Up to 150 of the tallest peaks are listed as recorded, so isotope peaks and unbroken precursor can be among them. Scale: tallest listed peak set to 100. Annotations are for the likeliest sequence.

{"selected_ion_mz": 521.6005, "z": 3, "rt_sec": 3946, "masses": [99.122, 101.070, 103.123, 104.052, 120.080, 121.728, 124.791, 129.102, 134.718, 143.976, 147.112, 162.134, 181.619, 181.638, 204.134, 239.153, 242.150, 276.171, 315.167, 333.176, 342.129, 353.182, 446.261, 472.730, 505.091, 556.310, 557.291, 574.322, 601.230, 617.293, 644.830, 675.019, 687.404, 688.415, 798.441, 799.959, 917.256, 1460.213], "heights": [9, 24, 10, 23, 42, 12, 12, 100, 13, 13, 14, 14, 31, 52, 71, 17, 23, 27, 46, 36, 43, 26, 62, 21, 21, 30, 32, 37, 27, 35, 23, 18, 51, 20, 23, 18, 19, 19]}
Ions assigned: 101.070 Imm-Q, 104.052 Imm-M, 120.080 Imm-F, 129.102 y1-18, 147.112 y1, 204.134 y2, 242.150 int. QL, 276.171 b2, 315.167 y3-18, 333.176 y3, 342.129 int. PED, 446.261 y4, 556.310 y5-18, 557.291 y5-17, 574.322 y5, 601.230 int. PEDMQ, 617.293 b5, 687.404 y6, 798.441 y7-17
Candidate: FKPEDMQLQIEGK
P(correct): 99%
Formula: C69H111N17O22S
Precursor mass error: -0.9 ppm
Backbone bonds with an ion: 8 of 12
Measured neutral mass: 1561.780 Da

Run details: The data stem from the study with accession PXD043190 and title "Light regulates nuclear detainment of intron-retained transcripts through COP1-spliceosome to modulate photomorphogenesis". The biological material was derived from Arabidopsis thaliana. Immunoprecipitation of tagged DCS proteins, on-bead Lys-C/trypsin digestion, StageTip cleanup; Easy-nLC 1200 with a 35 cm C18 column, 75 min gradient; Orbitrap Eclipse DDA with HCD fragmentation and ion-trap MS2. Experimental condition: genotype: DCS2 overexpression (YFP tag); treatment: immunoprecipitation bait DCS2 (YFP tag). The digestion used trypsin. MS2 fragmentation method: HCD.